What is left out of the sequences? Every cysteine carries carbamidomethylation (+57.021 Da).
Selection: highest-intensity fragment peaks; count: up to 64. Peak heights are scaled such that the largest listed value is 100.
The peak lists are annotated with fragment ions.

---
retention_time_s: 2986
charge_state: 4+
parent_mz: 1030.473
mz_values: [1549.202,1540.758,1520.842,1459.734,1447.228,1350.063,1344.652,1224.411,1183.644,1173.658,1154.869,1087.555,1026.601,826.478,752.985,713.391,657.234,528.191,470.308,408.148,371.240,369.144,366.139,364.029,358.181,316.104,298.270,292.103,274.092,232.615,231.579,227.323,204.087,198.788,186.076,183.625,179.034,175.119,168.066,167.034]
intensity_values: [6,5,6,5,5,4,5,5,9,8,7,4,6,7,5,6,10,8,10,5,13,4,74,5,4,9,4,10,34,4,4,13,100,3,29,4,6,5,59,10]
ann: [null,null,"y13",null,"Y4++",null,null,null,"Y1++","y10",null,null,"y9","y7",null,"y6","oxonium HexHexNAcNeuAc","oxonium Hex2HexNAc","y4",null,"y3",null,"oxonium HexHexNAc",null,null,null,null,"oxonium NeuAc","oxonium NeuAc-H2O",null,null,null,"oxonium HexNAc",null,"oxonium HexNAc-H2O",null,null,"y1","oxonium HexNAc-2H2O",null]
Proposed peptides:
1. VSN[+1954.7036]QTLSLFFTVLQDVPVR via the M+1 peak - 90%
Modifications: an N-glycan of composition HexNAc5Hex4NeuAc1 on N3
Molecular formula: C174H281N31O82
Share of listed intensity explained: 77%
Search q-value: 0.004
Observed mass: 4117.863 Da (M+1 peak)
Order taken from the database: V1-L6, S7-F9, T11-V12, Q14-D15, P17-V18

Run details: Conditions of this sample: material: plasma. The peptides come from proteins digested with trypsin. Precursors were fragmented using HCD.